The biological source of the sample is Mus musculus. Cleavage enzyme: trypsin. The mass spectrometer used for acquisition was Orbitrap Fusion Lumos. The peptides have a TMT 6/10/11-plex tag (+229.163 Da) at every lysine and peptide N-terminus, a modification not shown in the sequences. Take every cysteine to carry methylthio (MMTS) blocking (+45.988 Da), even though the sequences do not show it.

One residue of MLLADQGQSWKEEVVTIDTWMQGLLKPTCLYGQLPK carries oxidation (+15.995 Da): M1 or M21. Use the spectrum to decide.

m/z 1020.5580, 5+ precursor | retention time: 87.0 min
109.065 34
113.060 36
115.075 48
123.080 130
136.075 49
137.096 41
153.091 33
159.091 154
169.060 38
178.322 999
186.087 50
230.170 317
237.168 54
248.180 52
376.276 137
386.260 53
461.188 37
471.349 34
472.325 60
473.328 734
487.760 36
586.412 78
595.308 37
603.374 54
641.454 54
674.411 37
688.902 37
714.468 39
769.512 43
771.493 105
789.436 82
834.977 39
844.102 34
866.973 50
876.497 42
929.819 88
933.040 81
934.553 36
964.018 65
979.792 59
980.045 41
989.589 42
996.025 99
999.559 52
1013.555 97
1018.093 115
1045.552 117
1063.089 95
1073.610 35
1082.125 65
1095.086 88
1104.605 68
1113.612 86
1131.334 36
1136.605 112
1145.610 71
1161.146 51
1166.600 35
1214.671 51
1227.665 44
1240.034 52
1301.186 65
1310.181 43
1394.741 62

b13^2+ at 996.025, b14^2+ at 1045.552 and b15^2+ at 1095.086: consistent with M1, not with M21. Modification site M1, peptide M(ox)LLADQGQSWKEEVVTIDTWMQGLLKPTCLYGQLPK.

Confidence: 0.90
Peaks accounted for:
* 136.075 = Y immonium
* 159.091 = W immonium
* 186.087 = internal-QG
* 230.170 = whole tag
* 237.168 = y2^2+
* 376.276 = y1
* 461.188 = internal-PTCL
* 471.349 = internal-LK
* 473.328 = y2
* 586.412 = y3
* 603.374 = b3
* 641.454 = internal-GLLK
* 674.411 = b4
* 714.468 = y4
* 771.493 = y5
* 789.436 = b5
* 866.973 = b11^2+
* 876.497 = y11^2+
* 933.040 = y12^2+
* 934.553 = y6
* 989.589 = y13^2+
* 996.025 = b13^2+
* 1018.093 = y14^2+
* 1045.552 = b14^2+
* 1073.610 = y15-NH3^2+
* 1082.125 = y15^2+
* 1095.086 = b15^2+
* 1136.605 = b16-H2O^2+
* 1145.610 = b16^2+
* 1301.186 = b19-H2O^2+
* 1310.181 = b19^2+
* 1394.741 = y10